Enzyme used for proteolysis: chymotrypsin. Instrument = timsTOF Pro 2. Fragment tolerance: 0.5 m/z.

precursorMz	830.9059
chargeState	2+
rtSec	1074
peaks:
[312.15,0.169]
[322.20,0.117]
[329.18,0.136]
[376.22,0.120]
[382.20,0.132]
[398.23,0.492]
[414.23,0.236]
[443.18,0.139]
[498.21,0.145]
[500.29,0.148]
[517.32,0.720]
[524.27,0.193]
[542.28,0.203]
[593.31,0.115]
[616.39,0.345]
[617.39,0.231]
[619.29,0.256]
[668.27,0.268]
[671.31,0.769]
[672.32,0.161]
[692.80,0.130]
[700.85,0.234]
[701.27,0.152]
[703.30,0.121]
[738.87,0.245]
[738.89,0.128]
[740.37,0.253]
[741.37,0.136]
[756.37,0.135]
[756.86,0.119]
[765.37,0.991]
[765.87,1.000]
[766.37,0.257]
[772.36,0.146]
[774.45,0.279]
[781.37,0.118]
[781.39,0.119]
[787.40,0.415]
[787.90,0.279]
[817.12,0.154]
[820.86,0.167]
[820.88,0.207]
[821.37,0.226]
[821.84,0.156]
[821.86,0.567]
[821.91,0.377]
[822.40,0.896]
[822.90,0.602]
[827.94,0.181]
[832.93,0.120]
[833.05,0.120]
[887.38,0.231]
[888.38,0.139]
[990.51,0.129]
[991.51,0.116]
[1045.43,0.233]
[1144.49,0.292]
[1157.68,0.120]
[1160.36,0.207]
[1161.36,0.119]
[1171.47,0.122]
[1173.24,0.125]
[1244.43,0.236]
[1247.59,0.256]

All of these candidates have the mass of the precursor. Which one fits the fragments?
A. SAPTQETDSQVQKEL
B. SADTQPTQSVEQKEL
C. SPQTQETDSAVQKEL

C, which is SPQTQETDSAVQKEL. Per candidate, the matched b and y ions number 9 for A, 7 for B and 16 for C.

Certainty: 99%
Peak labels: 414.23 is b4, 500.29 is y4-NH3, 517.32 is y4, 524.27 is b5-H2O, 542.28 is b5, 616.39 is y5, 671.31 is b6, 672.32 is b6 iso1, 738.87 is y13++, 765.37 is b14++, 772.36 is b7, 774.45 is y7, 787.40 is y14++, 821.86 is parent-H2O++, 887.38 is b8, 888.38 is b8 iso1, 990.51 is y9, 1045.43 is b10, 1144.49 is b11, 1247.59 is y11